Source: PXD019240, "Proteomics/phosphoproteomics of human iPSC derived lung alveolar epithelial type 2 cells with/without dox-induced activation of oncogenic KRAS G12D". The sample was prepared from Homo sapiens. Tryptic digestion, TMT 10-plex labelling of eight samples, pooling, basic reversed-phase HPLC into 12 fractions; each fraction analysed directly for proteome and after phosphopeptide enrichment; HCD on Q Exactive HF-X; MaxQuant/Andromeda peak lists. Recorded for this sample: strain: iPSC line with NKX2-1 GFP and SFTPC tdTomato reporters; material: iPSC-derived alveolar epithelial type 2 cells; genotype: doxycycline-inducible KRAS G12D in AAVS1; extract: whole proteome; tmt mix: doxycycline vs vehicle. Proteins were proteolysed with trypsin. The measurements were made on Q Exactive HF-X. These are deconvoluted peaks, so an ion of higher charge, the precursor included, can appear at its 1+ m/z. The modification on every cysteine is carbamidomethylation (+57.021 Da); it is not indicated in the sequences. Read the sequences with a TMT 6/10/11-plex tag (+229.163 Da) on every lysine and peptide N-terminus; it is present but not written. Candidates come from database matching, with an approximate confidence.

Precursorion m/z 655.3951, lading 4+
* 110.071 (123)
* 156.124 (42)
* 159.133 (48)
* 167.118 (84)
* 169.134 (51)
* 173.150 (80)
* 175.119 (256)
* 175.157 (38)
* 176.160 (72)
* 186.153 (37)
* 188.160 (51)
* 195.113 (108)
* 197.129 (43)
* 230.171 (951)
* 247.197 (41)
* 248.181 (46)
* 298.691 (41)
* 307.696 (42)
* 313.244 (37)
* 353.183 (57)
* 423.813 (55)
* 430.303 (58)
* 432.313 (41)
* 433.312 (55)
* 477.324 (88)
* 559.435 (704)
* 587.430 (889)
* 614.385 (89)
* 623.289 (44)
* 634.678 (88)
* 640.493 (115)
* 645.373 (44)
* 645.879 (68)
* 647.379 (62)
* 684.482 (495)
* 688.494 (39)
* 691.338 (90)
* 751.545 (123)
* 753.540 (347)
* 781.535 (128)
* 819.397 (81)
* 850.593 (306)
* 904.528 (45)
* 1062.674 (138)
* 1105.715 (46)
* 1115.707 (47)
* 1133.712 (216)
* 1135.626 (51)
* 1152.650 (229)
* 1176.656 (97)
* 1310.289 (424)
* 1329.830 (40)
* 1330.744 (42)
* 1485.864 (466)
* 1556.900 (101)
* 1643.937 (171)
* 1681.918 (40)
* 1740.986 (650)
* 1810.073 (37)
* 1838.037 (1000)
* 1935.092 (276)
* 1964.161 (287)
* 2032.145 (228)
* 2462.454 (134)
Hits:
* KPPPPSAPVIKQGAGTTER (confidence 99%)
PTMs: only the fixed ones | Monoisotopic mass: 2617.5524 Da | Intensity explained: 72% | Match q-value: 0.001 | Source protein: SH3 domain-containing kinase-binding protein 1 (SH3KBP1, Q96B97) | Organism: Homo sapiens | Order not shown by the fragments: P8-V9, G13-E18
Assigned peaks:
167.118: int PP-CO
169.134: int PV-CO
175.119: y1
195.113: int PP
197.129: int PV
230.171: cleaved tag
353.183: int PPSA
559.435: a1
587.430: b1
614.385: int KQGA
645.373: y10++
645.879: y10++ iso1
684.482: b2
691.338: y7
753.540: a3
781.535: b3
819.397: y8
1062.674: b6
1105.715: a7
1115.707: b7-H2O
1133.712: b7
1176.656: y9
1329.830: b9
1485.864: y12
1556.900: y13
1643.937: y14
1740.986: y15
1838.037: y16
1935.092: y17
2032.145: y18